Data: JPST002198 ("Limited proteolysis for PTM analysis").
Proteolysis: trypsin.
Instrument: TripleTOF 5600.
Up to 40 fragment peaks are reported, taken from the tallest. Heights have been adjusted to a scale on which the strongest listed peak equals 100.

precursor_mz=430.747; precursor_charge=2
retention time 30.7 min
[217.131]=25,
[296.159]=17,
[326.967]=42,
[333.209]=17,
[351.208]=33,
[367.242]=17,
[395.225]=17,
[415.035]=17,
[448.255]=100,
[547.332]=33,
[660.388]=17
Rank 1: EALVPFGK 0.90
Chemical formula: C41H65N9O11 | Theoretical neutral mass: 859.4804 Da | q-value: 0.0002 | Protein: Orotidine 5'-phosphate decarboxylase (pyrF, P58640) | Position in protein: 112-119 | Protein's organism: Escherichia coli
Fragment ions:
296.16 → b3-18
351.21 → y3
395.23 → b4-18
448.26 → y4
547.33 → y5